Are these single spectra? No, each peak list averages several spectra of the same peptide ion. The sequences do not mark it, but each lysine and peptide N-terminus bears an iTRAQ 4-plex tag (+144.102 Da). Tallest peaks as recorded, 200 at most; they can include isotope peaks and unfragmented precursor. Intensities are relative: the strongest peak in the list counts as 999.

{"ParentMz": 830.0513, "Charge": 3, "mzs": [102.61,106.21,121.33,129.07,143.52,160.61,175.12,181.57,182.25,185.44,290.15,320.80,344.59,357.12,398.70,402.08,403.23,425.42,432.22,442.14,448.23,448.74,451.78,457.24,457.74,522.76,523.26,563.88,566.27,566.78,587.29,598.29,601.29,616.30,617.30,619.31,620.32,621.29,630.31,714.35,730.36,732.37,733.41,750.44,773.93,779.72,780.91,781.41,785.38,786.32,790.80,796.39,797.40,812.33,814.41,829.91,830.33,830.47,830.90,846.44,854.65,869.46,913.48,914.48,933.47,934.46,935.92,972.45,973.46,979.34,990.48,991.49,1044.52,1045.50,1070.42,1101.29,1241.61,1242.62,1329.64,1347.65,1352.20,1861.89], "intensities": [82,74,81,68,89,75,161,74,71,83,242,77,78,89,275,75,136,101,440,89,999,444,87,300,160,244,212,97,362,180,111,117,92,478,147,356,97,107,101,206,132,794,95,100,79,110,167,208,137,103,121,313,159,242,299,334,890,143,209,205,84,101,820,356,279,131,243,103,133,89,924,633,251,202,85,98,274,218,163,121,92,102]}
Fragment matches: y9 = 990.48 | b8 = 913.48 | y6 = 732.37 | y9 isotope = 991.49 | b5 = 616.30 | b3 = 432.22 | y5 = 619.31 | b8 isotope = 914.48 | b7-H2O = 796.39 | b7 = 814.41 | y8 = 933.47 | b9 = 1044.52 | y2 = 290.15 | y7 = 846.44 | y1 = 175.12 | b7-H2O isotope = 797.40 | b5 isotope = 617.30 | y3 = 403.23 | y9-NH3 = 973.46 | y8 isotope = 934.46 | b5-H2O = 598.29 | y9-H2O = 972.45 | y18-H3PO4 = 1861.89 | y12-H3PO4++ = 630.31 | y5 isotope = 620.32 | y5-H2O = 601.29
Ranking:
  SAEPSPTVMSSS[Phospho]LGSNLSELDR (low, 50%)
  SAEPSPTVMSS[Phospho]SLGSNLSELDR (low, 40%)
  SAEPSPTVMS[Phospho]SSLGSNLSELDR (very low, 10%)
Positional isomers that this scan does not fully resolve.
Protein: Paxillin (Pxn, Q8VI36) | Position in protein: 126-147

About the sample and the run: The sample analysed here came from Mus musculus. Spectra were acquired by HCD fragmentation.